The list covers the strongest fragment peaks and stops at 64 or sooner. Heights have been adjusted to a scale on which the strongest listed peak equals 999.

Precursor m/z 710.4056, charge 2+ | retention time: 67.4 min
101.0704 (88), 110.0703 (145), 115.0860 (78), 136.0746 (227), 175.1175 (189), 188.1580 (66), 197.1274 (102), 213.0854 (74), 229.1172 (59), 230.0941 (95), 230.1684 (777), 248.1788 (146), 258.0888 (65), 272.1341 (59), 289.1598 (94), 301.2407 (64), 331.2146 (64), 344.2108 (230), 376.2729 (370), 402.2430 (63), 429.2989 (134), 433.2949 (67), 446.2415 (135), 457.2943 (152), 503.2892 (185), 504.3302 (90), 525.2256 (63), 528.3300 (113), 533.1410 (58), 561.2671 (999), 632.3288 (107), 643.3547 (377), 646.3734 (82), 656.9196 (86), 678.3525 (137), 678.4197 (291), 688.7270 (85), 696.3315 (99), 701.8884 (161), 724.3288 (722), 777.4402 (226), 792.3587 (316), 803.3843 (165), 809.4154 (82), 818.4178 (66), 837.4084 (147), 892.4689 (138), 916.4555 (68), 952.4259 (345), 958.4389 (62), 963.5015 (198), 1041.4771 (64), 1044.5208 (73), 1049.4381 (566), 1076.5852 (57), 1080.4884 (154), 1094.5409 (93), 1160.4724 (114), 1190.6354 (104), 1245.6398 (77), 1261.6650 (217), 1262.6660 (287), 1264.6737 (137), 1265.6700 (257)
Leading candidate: (tmt)-NLADC(cam)LQK(tmt) (very strong)
Mods: a TMT 6/10/11-plex tag on the N-terminus, carbamidomethylation on C5 and a TMT 6/10/11-plex tag on K8
Formula: C55[13C]8H108N14[15N]2O18S
Monoisotopic mass: 1418.7957 Da
Mass error: +0.6 ppm
Matched intensity: 30%
Taxon: Felis catus
Precursor neutral mass: 1418.797 Da
Stretches of unproven order: none
Peak assignments: immonium Q at 101.0704, cleaved tag at 230.1684, b1+ at 344.2108, y1+ at 376.2729, a2+ at 429.2989, b2+ at 457.2943, y2+ at 504.3302, b3+ at 528.3300, b4+ at 643.3547, precursor-NH3++ at 701.8884, y4+ at 777.4402, b5+ at 803.3843, y5+ at 892.4689, y6+ at 963.5015, b7+ at 1044.5208, y7+ at 1076.5852

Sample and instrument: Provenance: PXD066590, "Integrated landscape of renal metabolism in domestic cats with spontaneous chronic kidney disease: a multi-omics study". Biological source: Felis catus. Conditions of this sample: material: kidney cortex. The protein sample was treated with trypsin for digestion. Source instrument: Orbitrap Fusion Lumos.